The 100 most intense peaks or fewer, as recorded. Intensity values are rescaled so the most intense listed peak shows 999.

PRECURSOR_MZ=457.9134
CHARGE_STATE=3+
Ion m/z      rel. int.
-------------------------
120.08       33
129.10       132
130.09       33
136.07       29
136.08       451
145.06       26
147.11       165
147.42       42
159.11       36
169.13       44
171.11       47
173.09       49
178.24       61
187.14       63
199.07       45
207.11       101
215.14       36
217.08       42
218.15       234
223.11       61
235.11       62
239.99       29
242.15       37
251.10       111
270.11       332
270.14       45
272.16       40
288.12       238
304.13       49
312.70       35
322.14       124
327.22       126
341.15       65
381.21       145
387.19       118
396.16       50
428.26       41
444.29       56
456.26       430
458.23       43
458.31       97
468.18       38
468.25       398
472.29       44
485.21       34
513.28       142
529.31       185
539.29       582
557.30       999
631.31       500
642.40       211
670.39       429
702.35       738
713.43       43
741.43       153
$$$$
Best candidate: RVAETLAYSYAK
P(correct): 0.99
Other candidates: -
Modifications: none
Theoretical neutral mass: 1370.7194 Da
Error: -0.8 ppm
Explained intensity: 79%
Bond coverage: 9 of 11
Assignments: 120.08 b2-NH3^2+; 129.10 y1-H2O; 130.09 y1-NH3; 136.08 immonium Y; 147.11 y1; 171.11 internal VA; 187.14 internal TL-CO; 207.11 internal AY-CO; 215.14 internal TL; 218.15 y2; 223.11 internal YS-CO; 235.11 internal AY; 251.10 internal YS; 304.13 internal AYS-H2O; 322.14 internal AYS; 327.22 b3; 381.21 y3; 428.26 a4; 456.26 b4; 468.25 y4; 529.31 a5; 539.29 b5-H2O; 557.30 b5; 631.31 y5; 642.40 a6; 670.39 b6; 702.35 y6; 713.43 a7; 741.43 b7

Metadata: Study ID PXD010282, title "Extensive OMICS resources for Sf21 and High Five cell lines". The study covers Spodoptera frugiperda and Trichoplusia ni. Sample conditions: strain: High Five; material: cells; extract: tryptic peptides, high pH reversed-phase prefractionated; method: MaxQuant Andromeda peak list, HCD FTMS. Protease used: trypsin. Fragments with a clear isotope pattern were recalculated as singly charged ions.